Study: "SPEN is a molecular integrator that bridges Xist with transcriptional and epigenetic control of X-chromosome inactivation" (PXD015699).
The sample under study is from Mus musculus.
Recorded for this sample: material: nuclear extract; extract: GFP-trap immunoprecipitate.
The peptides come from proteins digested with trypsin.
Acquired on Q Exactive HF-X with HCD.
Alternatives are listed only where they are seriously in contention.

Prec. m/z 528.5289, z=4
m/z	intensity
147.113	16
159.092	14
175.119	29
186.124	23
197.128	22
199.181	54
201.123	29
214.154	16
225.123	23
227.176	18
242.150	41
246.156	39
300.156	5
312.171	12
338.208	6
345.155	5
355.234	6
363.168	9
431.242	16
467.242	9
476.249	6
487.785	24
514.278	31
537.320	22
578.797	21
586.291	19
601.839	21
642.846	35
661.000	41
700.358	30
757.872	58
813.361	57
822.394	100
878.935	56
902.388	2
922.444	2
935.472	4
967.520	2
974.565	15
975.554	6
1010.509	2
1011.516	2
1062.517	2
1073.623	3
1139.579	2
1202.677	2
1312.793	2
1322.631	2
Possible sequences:
- LQLLEDDKESRYWIFR [99%]
Matched intensity: 59%
Bonds covered: 10 of 15
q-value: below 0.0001
Species: Mus musculus
Neutral mass: 2110.086 Da
Order not shown by the fragments: L1-Q2, R11-F15
Explained peaks:
147.113	16	unknown
159.092	14	Imm-W
175.119	29	y(1)
186.124	23	unknown
197.128	22	unknown
199.181	54	LL-CO internal
201.123	29	unknown
214.154	16	a(2)
225.123	23	b(2)-NH3
227.176	18	LL internal
242.150	41	b(2)
246.156	39	unknown
300.156	5	unknown
312.171	12	unknown
338.208	6	b(3)-NH3
345.155	5	unknown
355.234	6	b(3)
363.168	9	unknown
431.242	16	unknown
467.242	9	y(10)+++
476.249	6	unknown
487.785	24	unknown
514.278	31	y(7)++
537.320	22	unknown
578.797	21	y(8)++
586.291	19	b(10)++
601.839	21	unknown
642.846	35	y(9)++
661.000	41	unknown
700.358	30	y(10)++
757.872	58	y(11)++
813.361	57	unknown
822.394	100	y(12)++
878.935	56	y(13)++
902.388	2	unknown
922.444	2	unknown
935.472	4	y(14)++
967.520	2	unknown
974.565	15	unknown
975.554	6	unknown
1010.509	2	unknown
1011.516	2	unknown
1062.517	2	unknown
1073.623	3	unknown
1139.579	2	unknown
1202.677	2	unknown
1312.793	2	unknown
1322.631	2	unknown